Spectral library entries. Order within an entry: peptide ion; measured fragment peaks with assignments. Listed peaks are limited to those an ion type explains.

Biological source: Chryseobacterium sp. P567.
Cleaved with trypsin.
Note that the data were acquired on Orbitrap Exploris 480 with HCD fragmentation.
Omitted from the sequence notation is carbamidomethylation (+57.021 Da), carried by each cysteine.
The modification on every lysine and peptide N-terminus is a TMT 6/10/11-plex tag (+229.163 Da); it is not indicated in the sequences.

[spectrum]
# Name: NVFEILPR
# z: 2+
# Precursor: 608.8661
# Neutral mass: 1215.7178
112.087 Th / 7 "immonium R-NH3"
120.081 Th / 19 "immonium F"
157.108 Th / 2 "y1-H2O"
158.092 Th / 7 "y1-NH3"
175.119 Th / 20 "y1"
230.170 Th / 31 "tag ion"
247.144 Th / 1 "int VF"
254.161 Th / 2 "y2-H2O"
255.145 Th / 47 "y2-NH3"
272.171 Th / 25 "y2"
277.118 Th / 5 "int FE"
316.218 Th / 6 "a1"
344.213 Th / 29 "b1"
368.229 Th / 6 "y3-NH3"
376.187 Th / 3 "int VFE"
385.256 Th / 6 "y3"
390.202 Th / 3 "int FEI"
415.286 Th / 12 "a2"
443.281 Th / 24 "b2"
489.270 Th / 1 "int VFEI"
498.339 Th / 28 "y4"
562.356 Th / 3 "a3"
590.349 Th / 21 "b3"
599.862 Th / 2 "p-H2O 2+"
600.352 Th / 13 "p-NH3 2+"
627.382 Th / 6 "y5"
691.398 Th / 10 "a4"
702.366 Th / 2 "b4-NH3"
719.392 Th / 100 "b4"
774.449 Th / 22 "y6"
804.480 Th / 8 "a5"
815.451 Th / 2 "b5-NH3"
832.475 Th / 60 "b5"
873.517 Th / 15 "y7"
917.563 Th / 3 "a6"
928.535 Th / 2 "b6-NH3"
945.559 Th / 27 "b6"
Probability: 0.99

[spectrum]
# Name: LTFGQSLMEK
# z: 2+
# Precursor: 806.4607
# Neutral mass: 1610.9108
120.081 Th / 15 "immonium F"
230.170 Th / 100 "tag ion"
315.260 Th / 14 "a1"
343.255 Th / 20 "b1"
376.276 Th / 51 "y1"
416.307 Th / 3 "a2"
444.303 Th / 11 "b2"
505.321 Th / 10 "y2"
591.373 Th / 5 "b3"
636.361 Th / 6 "y3"
748.456 Th / 3 "a5"
749.443 Th / 4 "y4"
776.455 Th / 7 "b5"
797.460 Th / 7 "p-H2O 2+"
836.479 Th / 9 "y5"
863.486 Th / 8 "b6"
948.573 Th / 3 "a7"
976.567 Th / 6 "b7"
1021.556 Th / 8 "y7"
1107.603 Th / 5 "b8"
1168.624 Th / 6 "y8"
1236.647 Th / 9 "b9"
1269.677 Th / 11 "y9"
Probability: 0.99